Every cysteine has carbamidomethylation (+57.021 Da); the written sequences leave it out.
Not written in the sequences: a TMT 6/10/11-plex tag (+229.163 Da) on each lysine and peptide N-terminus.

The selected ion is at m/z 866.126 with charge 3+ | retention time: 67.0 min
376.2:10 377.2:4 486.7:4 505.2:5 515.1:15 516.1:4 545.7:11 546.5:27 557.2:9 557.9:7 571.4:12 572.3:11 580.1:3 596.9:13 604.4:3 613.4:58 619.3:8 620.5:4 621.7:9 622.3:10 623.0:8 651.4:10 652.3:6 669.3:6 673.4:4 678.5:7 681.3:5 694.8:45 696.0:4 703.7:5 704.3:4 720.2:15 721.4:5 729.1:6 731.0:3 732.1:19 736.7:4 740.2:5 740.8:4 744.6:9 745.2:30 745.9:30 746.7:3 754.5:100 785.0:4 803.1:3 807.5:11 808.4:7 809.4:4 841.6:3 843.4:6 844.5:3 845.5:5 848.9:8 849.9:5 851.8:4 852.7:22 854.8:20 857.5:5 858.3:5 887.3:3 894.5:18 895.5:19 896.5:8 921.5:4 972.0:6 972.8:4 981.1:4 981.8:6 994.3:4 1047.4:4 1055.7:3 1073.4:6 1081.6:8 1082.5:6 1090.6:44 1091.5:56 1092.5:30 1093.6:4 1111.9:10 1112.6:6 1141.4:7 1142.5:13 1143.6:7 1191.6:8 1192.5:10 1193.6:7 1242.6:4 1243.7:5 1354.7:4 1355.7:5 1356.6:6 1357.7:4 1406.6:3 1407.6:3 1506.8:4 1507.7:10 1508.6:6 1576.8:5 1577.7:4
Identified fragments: 376.2 = y(1), 377.2 = y(1) isotope, 571.4 = b(8)^2, 619.3 = y(3), 622.3 = b(9)^2, 694.8 = b(10)-H2O^2 or b(10)-NH3^2, 745.2 = b(11)-H2O^2 or b(11)-NH3^2, 785.0 = y(12)^2, 807.5 = y(5), 857.5 = b(5), 894.5 = y(6), 895.5 = b(14)^2, 1090.6 = y(8), 1191.6 = y(9), 1242.6 = b(9), 1354.7 = y(10), 1506.8 = b(11)
Rank 1: HN[Deamidated]VYINGITYTPVSSTNEK - 45% / HNVYIN[Deamidated]GITYTPVSSTNEK - 35% / something else - 20%
The site of the modification is ambiguous.
Source protein: Alpha-2-macroglobulin (A2M, P01023)
Protein positions: 646-664
Protein's organism: Homo sapiens
Measured neutral mass: 2595.356 Da

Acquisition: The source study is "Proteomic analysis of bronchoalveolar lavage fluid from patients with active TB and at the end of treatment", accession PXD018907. This one is from Homo sapiens. Enzyme used for proteolysis: trypsin. Setup: Orbitrap Fusion Lumos, CID. Fragments were measured at unit resolution, so match them within 0.5 m/z.